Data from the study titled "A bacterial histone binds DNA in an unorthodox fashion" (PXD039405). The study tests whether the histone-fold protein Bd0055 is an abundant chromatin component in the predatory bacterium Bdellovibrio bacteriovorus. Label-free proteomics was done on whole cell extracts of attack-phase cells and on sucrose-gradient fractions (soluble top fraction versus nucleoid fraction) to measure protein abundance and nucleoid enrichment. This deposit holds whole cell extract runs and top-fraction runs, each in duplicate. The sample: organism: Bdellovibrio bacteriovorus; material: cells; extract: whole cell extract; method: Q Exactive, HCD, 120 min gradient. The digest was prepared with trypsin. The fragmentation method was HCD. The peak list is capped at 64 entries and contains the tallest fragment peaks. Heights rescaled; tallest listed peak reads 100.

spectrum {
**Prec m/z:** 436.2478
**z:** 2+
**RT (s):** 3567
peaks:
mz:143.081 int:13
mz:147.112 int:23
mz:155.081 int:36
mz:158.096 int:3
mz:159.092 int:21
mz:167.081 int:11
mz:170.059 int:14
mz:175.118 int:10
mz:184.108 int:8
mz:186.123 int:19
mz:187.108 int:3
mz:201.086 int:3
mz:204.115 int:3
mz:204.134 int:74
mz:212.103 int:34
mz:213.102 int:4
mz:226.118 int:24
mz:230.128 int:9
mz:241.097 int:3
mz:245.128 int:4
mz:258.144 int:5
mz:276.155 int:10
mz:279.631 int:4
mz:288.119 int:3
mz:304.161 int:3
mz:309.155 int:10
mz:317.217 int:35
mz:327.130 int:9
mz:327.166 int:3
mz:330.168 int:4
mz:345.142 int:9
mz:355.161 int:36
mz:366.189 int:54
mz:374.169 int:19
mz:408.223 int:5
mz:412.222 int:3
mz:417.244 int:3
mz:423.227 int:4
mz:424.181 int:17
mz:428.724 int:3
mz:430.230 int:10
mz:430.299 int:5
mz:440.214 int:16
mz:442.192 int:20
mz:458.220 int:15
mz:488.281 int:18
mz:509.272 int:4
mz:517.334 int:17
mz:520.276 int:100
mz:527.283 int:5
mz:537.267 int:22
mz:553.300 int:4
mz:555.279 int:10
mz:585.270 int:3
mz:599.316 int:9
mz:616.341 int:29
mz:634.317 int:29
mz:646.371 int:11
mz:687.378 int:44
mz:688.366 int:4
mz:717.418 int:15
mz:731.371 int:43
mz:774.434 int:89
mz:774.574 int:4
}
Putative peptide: PGAESIIGK
Est. probability: 99%
Molecular formula: C38H66N10O13
Monoisotopic mass: 870.4811 Da
Intensity explained: 44%
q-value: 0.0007
Protein's organism: Bdellovibrio bacteriovorus
Precursor neutral mass: 870.481 Da
Order not shown by the fragments: none
Assignments: y1 = 147.112, y2 = 204.134, y3 = 317.217, y4 = 430.299, y5 = 517.334, y6 = 646.371, y7 = 717.418, y8 = 774.434, b2 = 155.081, b3 = 226.118, b4 = 355.161, b5 = 442.192, b6 = 555.279, y2-H2O = 186.123, y2-NH3 = 187.108, b5-H2O = 424.181, b6-H2O = 537.267, a4 = 327.166, a6 = 527.283, internal-AE = 201.086, internal-AES = 288.119, internal-ESI = 330.168, internal-GAES = 345.142